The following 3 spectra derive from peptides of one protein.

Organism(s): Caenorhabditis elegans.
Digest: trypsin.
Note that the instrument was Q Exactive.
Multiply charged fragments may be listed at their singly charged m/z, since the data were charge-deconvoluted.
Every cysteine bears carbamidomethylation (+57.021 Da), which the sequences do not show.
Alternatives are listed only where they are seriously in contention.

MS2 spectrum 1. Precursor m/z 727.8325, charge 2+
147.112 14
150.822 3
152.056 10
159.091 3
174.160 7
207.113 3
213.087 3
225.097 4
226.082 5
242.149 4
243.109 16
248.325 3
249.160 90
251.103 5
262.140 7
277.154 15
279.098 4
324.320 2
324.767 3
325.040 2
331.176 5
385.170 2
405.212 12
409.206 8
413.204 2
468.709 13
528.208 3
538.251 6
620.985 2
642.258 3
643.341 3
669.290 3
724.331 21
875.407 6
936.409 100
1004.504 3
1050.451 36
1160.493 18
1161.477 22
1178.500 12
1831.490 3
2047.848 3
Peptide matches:
  YIQNPDWEFDK 99%
Explained peaks: {"147.112": "y1", "159.091": "Imm-W", "213.087": "internal-PD", "242.149": "internal-IQ", "243.109": "internal-QN", "249.160": "a2", "262.140": "y2", "277.154": "b2", "405.212": "b3", "409.206": "y3", "468.709": "y7++", "528.208": "internal-PDWE", "538.251": "y4", "724.331": "y5", "936.409": "y7", "1050.451": "y8", "1160.493": "y9-H2O", "1161.477": "y9-NH3", "1178.500": "y9"}

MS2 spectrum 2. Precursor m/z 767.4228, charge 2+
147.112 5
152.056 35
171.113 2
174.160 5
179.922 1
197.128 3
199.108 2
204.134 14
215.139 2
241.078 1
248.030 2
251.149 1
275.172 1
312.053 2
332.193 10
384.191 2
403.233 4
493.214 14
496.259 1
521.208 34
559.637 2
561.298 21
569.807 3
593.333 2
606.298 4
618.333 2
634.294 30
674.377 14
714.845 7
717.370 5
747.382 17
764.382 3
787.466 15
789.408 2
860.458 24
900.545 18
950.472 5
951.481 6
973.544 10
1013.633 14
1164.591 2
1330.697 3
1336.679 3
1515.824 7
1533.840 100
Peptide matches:
  (-17.03)-QSQGHLLLIGTAGAGK 99%
Explained peaks: {"147.112": "y1", "171.113": "internal-IG", "204.134": "y2", "251.149": "internal-HL", "275.172": "y3", "332.193": "y4", "403.233": "y5", "493.214": "a5", "521.208": "b5", "561.298": "y7", "606.298": "a6", "634.294": "b6", "674.377": "y8", "747.382": "b7", "787.466": "y9", "860.458": "b8", "900.545": "y10", "973.544": "b9", "1013.633": "y11", "1330.697": "b14", "1533.840": "precursor"}

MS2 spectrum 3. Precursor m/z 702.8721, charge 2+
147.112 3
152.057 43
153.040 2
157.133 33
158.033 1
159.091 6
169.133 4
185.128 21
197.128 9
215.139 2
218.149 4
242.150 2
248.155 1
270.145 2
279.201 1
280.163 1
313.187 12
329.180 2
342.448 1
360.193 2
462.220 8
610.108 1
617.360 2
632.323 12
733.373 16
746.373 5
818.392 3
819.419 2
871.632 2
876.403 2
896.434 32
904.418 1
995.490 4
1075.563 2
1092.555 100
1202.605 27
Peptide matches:
  ALQPVYTGIDEAK 99%
Explained peaks: {"147.112": "y1", "157.133": "a2", "169.133": "internal-PV-CO", "185.128": "b2", "197.128": "internal-PV", "218.149": "y2", "242.150": "internal-LQ", "313.187": "b3", "329.180": "y3-H2O", "360.193": "internal-PVY", "462.220": "y4", "632.323": "y6", "733.373": "y7", "896.434": "y8", "1092.555": "y10", "1202.605": "y11-H2O"}

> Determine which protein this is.
Dynein heavy chain, cytoplasmic (dhc-1, Q19020).